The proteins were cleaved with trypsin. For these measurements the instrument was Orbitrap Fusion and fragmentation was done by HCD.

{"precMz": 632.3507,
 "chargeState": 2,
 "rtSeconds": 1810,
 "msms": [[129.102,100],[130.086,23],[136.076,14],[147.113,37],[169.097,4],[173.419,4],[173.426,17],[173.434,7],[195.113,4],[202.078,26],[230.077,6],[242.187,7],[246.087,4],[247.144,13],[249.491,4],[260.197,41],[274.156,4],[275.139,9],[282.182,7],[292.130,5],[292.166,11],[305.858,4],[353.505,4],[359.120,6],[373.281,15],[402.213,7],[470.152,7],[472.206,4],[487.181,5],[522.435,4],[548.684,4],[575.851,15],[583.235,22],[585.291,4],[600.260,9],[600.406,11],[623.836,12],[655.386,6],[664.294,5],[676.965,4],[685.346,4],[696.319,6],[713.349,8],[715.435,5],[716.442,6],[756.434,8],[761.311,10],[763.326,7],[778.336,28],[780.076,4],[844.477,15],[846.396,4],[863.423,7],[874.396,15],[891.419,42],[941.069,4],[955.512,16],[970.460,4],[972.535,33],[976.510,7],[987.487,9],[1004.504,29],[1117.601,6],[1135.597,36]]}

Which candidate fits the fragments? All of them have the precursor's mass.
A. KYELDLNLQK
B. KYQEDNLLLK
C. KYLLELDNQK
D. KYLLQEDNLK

B, peptide KYQEDNLLLK. Totals of matched b and y ions: 5 for A, 13 for B, 5 for C and 7 for D.

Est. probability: 0.99
Matched peaks: 147.113 is y1+; 260.197 is y2+; 373.281 is y3+; 600.406 is y5+; 715.435 is y6+; 844.477 is y7+; 972.535 is y8+; 1135.597 is y9+; 292.166 is b2+; 664.294 is b5+; 778.336 is b6+; 891.419 is b7+; 1004.504 is b8+; 129.102 is y1-H2O+; 130.086 is y1-NH3+; 242.187 is y2-H2O+; 955.512 is y8-NH3+; 274.156 is b2-H2O+; 275.139 is b2-NH3+; 402.213 is b3-H2O+; 761.311 is b6-NH3+; 874.396 is b7-NH3+; 987.487 is b8-NH3+; 863.423 is a7+; 976.510 is a8+; 623.836 is precursor-NH3++; 230.077 is internal-DN; 292.130 is internal-YQ; 359.120 is internal-EDN; 472.206 is internal-EDNL; 487.181 is internal-QEDN; 136.076 is imm. Y